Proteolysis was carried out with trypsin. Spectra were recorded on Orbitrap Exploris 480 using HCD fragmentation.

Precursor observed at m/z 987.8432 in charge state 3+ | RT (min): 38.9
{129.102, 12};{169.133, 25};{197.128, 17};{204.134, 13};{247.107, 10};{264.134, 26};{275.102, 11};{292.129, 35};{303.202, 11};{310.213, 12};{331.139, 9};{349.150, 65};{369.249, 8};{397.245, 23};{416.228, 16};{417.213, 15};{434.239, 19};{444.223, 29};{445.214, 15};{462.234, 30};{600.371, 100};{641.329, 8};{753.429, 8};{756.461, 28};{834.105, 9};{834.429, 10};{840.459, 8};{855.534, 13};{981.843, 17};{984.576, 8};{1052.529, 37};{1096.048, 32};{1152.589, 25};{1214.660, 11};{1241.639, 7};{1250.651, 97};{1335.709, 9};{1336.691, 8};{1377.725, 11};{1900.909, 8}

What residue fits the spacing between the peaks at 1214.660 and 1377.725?
A difference of 163.065 is observed; it matches tyrosine (Y), residue mass 163.063.

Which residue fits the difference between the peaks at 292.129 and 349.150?
Gap 57.021: glycine (G), residue mass 57.021.

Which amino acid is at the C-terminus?
It is lysine (K).

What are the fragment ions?
600.371 is y6+, 1250.651 is y24++, 349.150 is b3+, 1052.529 is y20++, 292.129 is b2+, 1096.048 is y21++, 462.234 is b4+, 444.223 is b4-H2O+, 756.461 is y8+, 264.134 is a2+, 169.133 is int PV-CO, 1152.589 is y22++, 397.245 is int PVLS, 434.239 is a4+, 197.128 is int PV, 981.843 is p-H2O+++, 204.134 is y2+, 855.534 is y9+, 310.213 is int LPV, 129.102 is y1-H2O+, 1214.660 is y12+, 303.202 is y3+, 275.102 is b2-NH3+, 1377.725 is y13+, 1335.709 is y26++, 331.139 is b3-H2O+, 753.429 is b7-H2O+, 840.459 is b8-H2O+, 641.329 is b6-NH3+, 984.576 is y10+, 1241.639 is y24-H2O++

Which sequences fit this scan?
QYGLPVLSPVDDDGKYTEEVGVPSLVGK [0.99]

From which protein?
Isoleucine--tRNA ligase (ileS, B2UM84), residues 344 to 371.

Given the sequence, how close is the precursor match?
That is an error of +2.0 ppm, since the calculated m/z is 987.8412.

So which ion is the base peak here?
That's y6+ at m/z 600.371, in other words the last 6 residues (PSLVGK), charge 1+.

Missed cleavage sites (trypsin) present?
1; cleavage was missed after K15.